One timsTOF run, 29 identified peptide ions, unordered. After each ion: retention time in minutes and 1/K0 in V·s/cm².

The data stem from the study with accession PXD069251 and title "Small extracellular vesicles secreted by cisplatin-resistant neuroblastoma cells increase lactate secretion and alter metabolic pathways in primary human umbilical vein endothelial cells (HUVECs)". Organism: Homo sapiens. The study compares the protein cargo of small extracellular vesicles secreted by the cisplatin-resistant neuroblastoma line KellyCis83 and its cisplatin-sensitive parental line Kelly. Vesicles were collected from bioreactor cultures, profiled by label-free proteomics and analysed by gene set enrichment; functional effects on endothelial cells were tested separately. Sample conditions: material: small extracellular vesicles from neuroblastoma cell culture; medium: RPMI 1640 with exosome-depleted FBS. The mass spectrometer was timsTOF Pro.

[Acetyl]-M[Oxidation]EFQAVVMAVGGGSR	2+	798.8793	51.9	1.123
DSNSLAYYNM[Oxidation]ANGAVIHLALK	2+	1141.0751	40.3	1.266
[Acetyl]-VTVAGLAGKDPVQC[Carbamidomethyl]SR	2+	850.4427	27.1	1.121
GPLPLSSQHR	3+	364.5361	13.3	0.722
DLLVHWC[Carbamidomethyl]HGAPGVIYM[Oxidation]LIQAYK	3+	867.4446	54.0	0.987
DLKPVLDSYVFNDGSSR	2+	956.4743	38.7	1.134
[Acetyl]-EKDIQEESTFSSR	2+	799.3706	18.3	1.014
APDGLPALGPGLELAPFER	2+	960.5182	52.0	1.150
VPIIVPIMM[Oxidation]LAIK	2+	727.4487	55.7	1.007
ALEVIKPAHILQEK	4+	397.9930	25.6	0.771
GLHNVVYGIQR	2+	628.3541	19.3	0.946
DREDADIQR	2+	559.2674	9.3	0.866
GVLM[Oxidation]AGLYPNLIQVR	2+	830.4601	44.9	1.084
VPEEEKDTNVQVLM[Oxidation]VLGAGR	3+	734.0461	34.7	0.890
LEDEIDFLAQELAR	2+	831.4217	53.0	1.058
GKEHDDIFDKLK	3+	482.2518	17.8	0.758
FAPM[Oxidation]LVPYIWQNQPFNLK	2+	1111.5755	55.0	1.222
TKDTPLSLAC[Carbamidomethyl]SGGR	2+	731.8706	19.0	1.001
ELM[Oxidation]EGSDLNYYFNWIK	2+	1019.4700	51.5	1.197
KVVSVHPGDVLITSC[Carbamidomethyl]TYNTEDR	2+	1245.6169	26.4	1.236
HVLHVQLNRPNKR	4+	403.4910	9.6	0.778
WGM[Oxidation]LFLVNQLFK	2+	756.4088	56.3	1.032
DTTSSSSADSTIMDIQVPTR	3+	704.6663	31.2	0.882
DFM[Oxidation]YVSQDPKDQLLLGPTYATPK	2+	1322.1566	39.9	1.318
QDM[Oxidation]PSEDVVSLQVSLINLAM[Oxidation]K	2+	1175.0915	52.1	1.262
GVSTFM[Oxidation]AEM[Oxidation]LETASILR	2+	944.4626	41.2	1.131
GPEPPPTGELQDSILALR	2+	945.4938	44.2	1.136
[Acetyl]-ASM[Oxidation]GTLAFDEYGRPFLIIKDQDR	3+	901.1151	46.1	1.041
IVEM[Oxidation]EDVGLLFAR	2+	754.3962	41.4	1.038